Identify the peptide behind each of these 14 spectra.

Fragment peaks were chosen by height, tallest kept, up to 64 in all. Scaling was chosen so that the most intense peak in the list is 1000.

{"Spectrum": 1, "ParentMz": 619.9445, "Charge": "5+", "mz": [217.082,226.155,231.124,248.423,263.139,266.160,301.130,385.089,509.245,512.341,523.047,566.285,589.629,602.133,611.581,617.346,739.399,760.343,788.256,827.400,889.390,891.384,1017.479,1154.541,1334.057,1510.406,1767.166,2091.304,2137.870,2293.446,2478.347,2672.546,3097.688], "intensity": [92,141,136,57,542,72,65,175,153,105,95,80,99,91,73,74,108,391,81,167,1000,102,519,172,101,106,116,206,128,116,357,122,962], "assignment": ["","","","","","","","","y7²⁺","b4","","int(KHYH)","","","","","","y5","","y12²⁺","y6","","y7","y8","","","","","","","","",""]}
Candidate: RKARRKLIYEKAKHYHKEYRQMY
Match confidence: fairly confident
Molecular formula: C140H223N45O33S
Calculated mass: 3094.6876 Da
Bonds covered: 6 of 22
Observed mass: 3094.686 Da

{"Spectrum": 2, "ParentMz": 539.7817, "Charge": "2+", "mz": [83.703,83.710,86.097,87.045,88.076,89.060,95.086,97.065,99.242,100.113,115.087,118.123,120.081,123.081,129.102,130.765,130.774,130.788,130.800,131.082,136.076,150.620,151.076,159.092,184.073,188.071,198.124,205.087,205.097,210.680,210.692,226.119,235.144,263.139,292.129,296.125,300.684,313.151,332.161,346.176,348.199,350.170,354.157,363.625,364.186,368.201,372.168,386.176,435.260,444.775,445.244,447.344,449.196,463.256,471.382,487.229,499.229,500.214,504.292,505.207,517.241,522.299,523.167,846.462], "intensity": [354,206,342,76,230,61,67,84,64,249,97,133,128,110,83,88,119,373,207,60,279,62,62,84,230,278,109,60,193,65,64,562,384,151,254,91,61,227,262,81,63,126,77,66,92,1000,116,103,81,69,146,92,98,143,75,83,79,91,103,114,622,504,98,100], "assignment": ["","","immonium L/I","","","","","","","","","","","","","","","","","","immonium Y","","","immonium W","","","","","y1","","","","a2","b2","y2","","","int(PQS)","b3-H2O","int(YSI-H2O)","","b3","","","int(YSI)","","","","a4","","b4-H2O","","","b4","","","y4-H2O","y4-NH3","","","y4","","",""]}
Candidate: VYSIVPQSW
Match confidence: confident
Molecular formula: C52H75N11O14
Calculated mass: 1077.5495 Da
Bonds covered: 6 of 8
Observed mass: 1077.549 Da

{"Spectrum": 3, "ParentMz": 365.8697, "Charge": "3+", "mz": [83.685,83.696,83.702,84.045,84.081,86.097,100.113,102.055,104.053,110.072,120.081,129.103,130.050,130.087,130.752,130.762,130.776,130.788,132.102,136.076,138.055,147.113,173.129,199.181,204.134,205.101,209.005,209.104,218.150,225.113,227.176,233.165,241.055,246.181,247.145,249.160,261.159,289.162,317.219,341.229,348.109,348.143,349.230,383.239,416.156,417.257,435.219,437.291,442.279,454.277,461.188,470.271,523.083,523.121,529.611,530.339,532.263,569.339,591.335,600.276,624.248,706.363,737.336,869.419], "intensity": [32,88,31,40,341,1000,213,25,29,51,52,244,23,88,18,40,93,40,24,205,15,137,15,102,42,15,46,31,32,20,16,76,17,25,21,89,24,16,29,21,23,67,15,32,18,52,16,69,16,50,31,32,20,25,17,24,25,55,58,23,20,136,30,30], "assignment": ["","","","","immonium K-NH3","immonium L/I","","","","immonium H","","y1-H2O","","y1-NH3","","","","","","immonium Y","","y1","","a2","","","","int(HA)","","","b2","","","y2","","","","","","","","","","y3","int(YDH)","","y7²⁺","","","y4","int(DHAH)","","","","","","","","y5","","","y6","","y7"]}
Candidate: ILYDHAHVK
Match confidence: confident
Molecular formula: C51H78N14O13
Calculated mass: 1094.5873 Da
Bonds covered: 7 of 8
Observed mass: 1094.587 Da

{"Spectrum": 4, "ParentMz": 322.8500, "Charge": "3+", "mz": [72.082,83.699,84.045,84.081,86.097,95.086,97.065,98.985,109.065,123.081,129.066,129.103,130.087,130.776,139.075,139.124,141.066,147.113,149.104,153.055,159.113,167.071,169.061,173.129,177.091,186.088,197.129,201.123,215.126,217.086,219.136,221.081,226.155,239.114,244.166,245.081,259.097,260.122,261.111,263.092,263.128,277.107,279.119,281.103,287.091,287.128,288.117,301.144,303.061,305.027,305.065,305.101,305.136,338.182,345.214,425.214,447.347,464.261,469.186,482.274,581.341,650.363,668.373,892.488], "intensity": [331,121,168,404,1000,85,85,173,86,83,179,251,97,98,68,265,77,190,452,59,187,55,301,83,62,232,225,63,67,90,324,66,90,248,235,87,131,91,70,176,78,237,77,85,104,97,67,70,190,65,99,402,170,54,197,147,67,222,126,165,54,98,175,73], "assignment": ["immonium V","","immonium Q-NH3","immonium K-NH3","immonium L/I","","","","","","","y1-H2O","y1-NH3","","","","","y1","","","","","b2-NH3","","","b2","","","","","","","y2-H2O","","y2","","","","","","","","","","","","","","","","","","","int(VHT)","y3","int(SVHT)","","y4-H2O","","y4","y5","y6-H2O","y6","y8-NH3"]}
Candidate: GQLSVHTPK
Match confidence: confident
Molecular formula: C42H71N13O13
Calculated mass: 965.5294 Da
Bonds covered: 7 of 8
Observed mass: 965.528 Da

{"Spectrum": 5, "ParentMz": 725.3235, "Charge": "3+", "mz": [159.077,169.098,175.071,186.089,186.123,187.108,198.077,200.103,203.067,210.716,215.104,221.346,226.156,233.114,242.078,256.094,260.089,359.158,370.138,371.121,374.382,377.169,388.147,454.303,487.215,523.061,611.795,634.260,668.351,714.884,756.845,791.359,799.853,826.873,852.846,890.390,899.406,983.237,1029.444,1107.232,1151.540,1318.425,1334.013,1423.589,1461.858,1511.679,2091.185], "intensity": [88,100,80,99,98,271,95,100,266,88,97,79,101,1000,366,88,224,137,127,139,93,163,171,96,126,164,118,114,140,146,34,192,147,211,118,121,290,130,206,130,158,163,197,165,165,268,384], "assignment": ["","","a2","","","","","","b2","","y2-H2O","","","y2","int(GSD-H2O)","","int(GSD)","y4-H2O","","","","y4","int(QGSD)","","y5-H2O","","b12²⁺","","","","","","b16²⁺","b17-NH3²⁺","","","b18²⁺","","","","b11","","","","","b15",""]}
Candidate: SDRKGGSYTQAASSDSAQGSDV
Match confidence: fairly confident
Molecular formula: C85H136N28O39
Calculated mass: 2172.9519 Da
Bonds covered: 7 of 21
Observed mass: 2172.949 Da

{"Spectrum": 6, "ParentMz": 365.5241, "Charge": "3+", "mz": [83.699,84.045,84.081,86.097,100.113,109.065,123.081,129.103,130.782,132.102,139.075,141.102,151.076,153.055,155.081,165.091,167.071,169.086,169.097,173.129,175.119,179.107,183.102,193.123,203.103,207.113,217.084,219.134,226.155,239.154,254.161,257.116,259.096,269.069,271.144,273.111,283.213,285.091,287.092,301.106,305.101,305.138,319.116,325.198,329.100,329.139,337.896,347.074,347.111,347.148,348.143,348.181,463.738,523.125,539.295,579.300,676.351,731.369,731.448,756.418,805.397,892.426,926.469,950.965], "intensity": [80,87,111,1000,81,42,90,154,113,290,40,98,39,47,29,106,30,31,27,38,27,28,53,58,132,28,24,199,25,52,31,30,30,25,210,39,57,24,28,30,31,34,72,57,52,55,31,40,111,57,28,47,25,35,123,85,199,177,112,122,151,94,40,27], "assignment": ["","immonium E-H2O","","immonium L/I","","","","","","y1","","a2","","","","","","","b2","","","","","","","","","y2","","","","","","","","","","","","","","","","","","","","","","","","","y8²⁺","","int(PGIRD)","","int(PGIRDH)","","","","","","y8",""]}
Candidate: APGIRDHESL
Match confidence: fairly confident
Molecular formula: C46H75N15O16
Calculated mass: 1093.5516 Da
Bonds covered: 3 of 9
Observed mass: 1093.550 Da

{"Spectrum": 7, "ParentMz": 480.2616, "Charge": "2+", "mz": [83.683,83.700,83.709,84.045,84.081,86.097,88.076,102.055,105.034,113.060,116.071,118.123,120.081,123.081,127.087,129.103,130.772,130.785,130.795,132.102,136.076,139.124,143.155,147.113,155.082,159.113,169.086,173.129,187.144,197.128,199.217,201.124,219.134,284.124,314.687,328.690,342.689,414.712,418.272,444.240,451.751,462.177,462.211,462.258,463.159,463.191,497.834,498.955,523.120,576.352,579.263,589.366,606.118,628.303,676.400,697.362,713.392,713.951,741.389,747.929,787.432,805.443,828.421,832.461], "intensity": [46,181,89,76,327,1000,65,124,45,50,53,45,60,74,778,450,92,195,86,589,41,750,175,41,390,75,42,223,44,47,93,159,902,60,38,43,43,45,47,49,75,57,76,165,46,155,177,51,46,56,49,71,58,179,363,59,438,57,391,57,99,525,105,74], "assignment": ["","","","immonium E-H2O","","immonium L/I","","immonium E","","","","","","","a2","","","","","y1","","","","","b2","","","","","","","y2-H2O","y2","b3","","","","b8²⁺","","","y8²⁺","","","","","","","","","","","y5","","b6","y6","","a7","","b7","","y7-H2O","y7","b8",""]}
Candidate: GPESRTISL
Match confidence: confident
Molecular formula: C40H70N12O15
Calculated mass: 958.5084 Da
Bonds covered: 7 of 8
Observed mass: 958.509 Da

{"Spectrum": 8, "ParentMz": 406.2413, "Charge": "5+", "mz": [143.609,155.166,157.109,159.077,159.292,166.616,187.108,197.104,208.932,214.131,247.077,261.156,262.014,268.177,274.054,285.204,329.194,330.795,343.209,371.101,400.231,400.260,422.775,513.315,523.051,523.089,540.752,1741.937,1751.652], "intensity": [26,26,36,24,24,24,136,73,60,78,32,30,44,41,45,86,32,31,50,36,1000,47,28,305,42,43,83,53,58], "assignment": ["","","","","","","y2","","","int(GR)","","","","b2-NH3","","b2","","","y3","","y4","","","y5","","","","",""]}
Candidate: RKPYHKKRKYELGRPA
Match confidence: fairly confident
Molecular formula: C92H151N31O21
Calculated mass: 2026.1701 Da
Bonds covered: 5 of 15
Observed mass: 2026.170 Da

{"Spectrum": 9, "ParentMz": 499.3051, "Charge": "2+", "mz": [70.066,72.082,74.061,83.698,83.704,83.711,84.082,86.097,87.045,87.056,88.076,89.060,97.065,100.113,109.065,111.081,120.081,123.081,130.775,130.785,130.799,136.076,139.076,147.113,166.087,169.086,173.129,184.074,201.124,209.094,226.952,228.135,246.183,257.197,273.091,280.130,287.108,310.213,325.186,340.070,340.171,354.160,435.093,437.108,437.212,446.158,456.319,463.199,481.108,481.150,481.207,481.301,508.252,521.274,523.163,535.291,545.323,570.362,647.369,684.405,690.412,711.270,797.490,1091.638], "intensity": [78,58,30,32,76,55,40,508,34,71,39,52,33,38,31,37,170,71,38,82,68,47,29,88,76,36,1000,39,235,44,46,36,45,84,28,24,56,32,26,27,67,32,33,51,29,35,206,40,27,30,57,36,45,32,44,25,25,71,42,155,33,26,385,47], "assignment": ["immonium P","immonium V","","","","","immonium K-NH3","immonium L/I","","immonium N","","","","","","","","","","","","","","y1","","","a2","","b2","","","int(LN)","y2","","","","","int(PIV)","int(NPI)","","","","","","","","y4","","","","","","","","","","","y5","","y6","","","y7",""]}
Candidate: SILNNPIVK
Match confidence: confident
Molecular formula: C45H80N12O13
Calculated mass: 996.5968 Da
Bonds covered: 6 of 8
Observed mass: 996.596 Da

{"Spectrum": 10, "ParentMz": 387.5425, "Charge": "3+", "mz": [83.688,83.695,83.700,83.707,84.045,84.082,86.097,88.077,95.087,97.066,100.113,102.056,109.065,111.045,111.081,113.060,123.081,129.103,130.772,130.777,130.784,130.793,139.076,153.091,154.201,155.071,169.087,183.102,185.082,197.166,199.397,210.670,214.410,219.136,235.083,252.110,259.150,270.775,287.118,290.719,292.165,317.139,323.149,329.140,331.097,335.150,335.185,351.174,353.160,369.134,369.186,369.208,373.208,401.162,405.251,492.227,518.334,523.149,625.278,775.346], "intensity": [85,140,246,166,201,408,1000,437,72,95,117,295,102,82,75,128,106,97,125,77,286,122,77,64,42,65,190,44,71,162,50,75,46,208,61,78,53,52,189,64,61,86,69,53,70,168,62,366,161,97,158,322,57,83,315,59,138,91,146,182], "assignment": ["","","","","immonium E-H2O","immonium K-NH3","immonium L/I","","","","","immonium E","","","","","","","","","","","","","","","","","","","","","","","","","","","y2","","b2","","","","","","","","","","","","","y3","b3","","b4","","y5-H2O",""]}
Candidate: KYIIELNHM
Match confidence: confident
Molecular formula: C53H85N13O14S
Calculated mass: 1159.6060 Da
Bonds covered: 5 of 8
Observed mass: 1159.606 Da

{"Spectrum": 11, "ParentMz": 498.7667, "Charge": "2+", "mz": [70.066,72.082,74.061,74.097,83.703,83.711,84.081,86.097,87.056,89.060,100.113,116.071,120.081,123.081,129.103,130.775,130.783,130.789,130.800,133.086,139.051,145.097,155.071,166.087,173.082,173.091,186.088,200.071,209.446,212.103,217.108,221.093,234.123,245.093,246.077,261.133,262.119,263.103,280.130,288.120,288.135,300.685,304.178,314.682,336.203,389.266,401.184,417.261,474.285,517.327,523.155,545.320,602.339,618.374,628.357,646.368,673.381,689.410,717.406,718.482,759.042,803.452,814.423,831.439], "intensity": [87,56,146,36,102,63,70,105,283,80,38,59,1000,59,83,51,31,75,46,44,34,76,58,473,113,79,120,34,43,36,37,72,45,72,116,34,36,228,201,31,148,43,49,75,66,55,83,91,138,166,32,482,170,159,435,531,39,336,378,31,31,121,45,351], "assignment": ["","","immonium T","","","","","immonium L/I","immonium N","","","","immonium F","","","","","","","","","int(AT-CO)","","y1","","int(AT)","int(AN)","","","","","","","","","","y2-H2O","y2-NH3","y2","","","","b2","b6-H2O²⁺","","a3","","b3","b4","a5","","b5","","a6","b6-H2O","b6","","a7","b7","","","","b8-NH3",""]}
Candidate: RFIGATANF
Match confidence: confident
Molecular formula: C46H69N13O12
Calculated mass: 995.5189 Da
Bonds covered: 7 of 8
Observed mass: 995.519 Da

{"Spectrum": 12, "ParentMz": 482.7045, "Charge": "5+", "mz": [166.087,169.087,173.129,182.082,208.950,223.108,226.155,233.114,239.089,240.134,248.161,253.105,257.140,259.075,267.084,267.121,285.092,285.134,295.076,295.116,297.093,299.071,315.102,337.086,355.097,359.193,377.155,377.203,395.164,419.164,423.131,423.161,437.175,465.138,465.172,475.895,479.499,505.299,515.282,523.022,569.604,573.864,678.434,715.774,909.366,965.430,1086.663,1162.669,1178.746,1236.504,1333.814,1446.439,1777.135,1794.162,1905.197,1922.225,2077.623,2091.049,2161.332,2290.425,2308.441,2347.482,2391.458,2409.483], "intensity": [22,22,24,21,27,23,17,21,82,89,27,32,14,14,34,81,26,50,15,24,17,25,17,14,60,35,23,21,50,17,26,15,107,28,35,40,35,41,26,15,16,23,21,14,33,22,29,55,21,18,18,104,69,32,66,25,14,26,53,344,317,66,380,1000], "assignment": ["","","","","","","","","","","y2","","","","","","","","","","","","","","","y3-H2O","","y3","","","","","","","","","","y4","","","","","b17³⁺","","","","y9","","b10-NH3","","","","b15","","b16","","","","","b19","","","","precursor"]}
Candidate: SGKKRRKLLQQIRLAQKEKT
Match confidence: fairly confident
Molecular formula: C104H193N37O28
Calculated mass: 2408.4816 Da
Bonds covered: 6 of 19
Observed mass: 2408.486 Da

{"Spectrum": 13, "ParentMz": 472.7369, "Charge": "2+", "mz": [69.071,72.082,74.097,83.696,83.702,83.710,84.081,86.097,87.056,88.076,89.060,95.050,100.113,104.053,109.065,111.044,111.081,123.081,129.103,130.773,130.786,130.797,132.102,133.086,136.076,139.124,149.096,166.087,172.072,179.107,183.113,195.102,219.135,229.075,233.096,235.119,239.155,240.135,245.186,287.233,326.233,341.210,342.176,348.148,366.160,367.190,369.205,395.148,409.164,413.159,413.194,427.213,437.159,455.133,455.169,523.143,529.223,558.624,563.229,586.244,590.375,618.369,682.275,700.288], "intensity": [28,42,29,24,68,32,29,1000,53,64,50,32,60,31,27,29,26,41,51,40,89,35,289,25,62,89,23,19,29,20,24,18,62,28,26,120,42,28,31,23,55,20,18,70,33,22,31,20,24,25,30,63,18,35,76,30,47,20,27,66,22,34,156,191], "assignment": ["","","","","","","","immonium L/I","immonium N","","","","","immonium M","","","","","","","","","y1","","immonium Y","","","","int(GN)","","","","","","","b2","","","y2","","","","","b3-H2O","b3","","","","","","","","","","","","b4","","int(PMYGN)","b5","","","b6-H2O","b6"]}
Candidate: HPMYGNIL
Match confidence: confident
Molecular formula: C43H65N11O11S
Calculated mass: 943.4586 Da
Bonds covered: 6 of 7
Observed mass: 943.459 Da

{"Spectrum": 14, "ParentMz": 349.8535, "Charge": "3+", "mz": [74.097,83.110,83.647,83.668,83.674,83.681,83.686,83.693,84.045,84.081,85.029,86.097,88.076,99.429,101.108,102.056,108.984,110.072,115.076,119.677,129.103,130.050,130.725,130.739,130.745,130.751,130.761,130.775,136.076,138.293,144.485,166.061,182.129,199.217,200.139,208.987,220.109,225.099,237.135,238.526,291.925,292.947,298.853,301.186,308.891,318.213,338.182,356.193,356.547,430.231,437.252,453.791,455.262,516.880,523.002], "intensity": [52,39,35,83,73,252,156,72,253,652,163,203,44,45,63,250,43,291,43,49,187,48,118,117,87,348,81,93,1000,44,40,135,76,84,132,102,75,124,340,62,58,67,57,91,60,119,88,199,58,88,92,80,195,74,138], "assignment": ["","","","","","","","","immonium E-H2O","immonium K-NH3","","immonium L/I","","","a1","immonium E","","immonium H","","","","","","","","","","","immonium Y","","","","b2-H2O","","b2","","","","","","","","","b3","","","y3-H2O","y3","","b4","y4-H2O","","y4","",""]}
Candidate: KATEYVHSL
Match confidence: confident
Molecular formula: C47H74N12O15
Calculated mass: 1046.5397 Da
Bonds covered: 5 of 8
Observed mass: 1046.539 Da

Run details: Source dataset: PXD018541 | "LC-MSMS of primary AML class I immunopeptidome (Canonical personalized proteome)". Sample from Homo sapiens. The study sought tumor-specific antigens for an anti-leukemia vaccine by deep profiling of MHC class I-presented peptides from primary acute myeloid leukemia samples of 19 patients. Immunopeptidomes were searched against personalized canonical proteomes derived from each patient's RNA sequencing. One patient sample was expanded as a xenograft tumor in immunodeficient mice. Digestion enzyme: none used. The instrument was Q Exactive HF.